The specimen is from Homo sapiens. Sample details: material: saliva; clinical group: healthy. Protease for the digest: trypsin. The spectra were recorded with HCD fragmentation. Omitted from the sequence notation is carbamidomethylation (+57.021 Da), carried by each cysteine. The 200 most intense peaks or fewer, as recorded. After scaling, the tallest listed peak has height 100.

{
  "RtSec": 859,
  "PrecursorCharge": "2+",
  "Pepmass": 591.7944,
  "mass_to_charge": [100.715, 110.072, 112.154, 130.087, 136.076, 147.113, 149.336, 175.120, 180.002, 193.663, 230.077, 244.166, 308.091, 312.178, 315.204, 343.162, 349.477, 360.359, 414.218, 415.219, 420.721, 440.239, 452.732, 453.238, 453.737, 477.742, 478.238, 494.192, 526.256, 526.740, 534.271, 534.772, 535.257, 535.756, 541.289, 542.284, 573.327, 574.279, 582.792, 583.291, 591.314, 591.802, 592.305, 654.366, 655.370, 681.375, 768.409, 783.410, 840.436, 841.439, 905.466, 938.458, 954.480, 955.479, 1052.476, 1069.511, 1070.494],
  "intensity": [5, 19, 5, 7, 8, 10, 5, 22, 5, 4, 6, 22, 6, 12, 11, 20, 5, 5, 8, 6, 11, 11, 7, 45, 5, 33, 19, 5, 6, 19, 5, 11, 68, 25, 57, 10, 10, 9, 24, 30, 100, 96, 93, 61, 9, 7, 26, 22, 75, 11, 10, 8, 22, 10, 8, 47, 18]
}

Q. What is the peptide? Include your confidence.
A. LN(+0.98)NGEITQHR
ID confidence: fairly confident, 95%

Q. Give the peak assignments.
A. 110.072 immonium H | 175.120 y1 | 230.077 N(+0.98)N internal | 312.178 y2 | 343.162 b3 | 420.721 y7++ | 440.239 y3 | 477.742 y8++ | 526.256 y9-H2O++ | 526.740 y9-NH3++ | 535.257 y9++ | 535.756 y9++ iso1 | 541.289 y4 | 582.792 parent-H2O++ | 583.291 parent-NH3++ | 591.802 parent++ | 592.305 parent++ iso1 | 654.366 y5 | 655.370 y5 iso1 | 783.410 y6 | 840.436 y7 | 841.439 y7 iso1 | 954.480 y8 | 955.479 y8 iso1 | 1052.476 y9-NH3 | 1069.511 y9

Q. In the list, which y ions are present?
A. y1, y2, y3, y4, y5, y6, y7, y8 and y9.

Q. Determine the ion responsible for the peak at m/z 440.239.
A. Ion y3 is the peak at m/z 440.239: the last 3 residues (QHR), charge 1+.

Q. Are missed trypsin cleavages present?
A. No, none.